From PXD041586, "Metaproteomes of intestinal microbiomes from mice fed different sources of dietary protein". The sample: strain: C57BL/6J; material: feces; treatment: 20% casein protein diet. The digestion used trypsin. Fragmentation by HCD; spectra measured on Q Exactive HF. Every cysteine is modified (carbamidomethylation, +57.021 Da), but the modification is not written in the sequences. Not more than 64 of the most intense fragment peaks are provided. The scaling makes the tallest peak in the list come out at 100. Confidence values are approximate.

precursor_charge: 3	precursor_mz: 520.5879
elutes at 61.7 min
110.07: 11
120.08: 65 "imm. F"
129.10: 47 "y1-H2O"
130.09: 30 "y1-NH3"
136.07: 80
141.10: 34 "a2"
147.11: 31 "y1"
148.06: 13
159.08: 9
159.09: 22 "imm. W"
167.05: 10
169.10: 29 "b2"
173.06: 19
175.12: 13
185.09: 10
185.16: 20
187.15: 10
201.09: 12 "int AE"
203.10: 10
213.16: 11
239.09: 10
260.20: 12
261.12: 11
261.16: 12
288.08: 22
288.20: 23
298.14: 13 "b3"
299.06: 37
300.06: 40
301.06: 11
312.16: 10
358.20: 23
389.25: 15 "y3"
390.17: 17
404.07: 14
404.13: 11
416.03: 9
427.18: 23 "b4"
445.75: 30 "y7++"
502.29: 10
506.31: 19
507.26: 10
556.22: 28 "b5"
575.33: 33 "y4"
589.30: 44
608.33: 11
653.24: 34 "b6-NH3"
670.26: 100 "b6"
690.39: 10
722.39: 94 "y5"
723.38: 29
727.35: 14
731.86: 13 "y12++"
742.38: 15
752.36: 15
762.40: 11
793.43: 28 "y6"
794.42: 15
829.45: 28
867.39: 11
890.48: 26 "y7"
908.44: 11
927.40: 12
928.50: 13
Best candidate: PAEEENPAFWNKK (0.99)
Calculated mass: 1558.7416 Da
Mass error: +0.2 ppm
Intensity explained: 48%
Precursor neutral mass: 1558.742 Da